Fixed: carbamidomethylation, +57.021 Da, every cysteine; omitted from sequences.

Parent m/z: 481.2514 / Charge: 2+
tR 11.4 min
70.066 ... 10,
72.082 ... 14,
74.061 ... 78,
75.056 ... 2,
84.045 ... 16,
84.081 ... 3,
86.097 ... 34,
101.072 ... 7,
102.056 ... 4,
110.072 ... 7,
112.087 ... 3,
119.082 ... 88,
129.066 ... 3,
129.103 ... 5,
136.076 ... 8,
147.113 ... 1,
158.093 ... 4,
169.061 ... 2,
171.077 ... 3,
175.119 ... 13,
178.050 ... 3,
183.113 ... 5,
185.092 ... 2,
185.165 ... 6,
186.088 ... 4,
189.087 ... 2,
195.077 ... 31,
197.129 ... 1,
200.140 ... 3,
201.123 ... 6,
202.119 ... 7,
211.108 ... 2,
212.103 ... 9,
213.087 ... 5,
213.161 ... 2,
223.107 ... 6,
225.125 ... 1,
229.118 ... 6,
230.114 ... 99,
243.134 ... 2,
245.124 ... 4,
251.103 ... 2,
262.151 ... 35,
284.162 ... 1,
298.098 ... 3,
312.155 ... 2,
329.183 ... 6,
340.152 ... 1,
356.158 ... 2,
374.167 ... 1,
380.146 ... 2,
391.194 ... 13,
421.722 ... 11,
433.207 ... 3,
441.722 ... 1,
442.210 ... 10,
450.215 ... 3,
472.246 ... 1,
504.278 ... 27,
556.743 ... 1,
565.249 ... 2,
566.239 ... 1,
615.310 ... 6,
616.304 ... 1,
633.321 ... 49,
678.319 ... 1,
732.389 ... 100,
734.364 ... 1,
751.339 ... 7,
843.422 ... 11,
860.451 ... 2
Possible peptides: {"TQVELESR": "99%"}
Mods: none | Calculated mass: 960.4876 Da | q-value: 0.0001 | Protein match: Uncharacterized protein (MXAN_6084, Q1CZF4) | Protein's organism: Myxococcus xanthus
Fragment ions: 72.082 imm V, 74.061 a1+, 84.045 imm E-H2O, 86.097 imm L/I, 101.072 imm Q, 102.056 imm E, 112.087 imm R-NH3, 158.093 y1-NH3+, 175.119 y1+, 201.123 int(VE-CO), 202.119 a2+, 211.108 int(VE-H2O), 212.103 b2-H2O+, 213.087 b2-NH3+, 225.125 int(EL-H2O), 229.118 int(VE), 230.114 b2+, 243.134 int(EL), 245.124 y2-NH3+, 262.151 y2+, 312.155 b3-NH3+, 329.183 b3+, 374.167 y3-NH3+, 391.194 y3+, 421.722 y7-H2O++, 472.246 p-H2O++, 504.278 y4+, 615.310 y5-H2O+, 633.321 y5+, 732.389 y6+, 843.422 y7-NH3+, 860.451 y7+

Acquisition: Taxonomy: Myxococcus xanthus DK 1622. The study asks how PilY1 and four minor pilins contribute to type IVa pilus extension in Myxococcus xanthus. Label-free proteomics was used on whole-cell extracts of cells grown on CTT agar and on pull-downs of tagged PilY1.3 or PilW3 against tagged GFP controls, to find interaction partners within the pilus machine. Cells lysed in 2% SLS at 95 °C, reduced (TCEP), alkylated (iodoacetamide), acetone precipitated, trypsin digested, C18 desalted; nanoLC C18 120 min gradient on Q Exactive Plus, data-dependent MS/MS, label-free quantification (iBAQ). Conditions of this sample: strain: DK1622 derivative. The digestion used trypsin.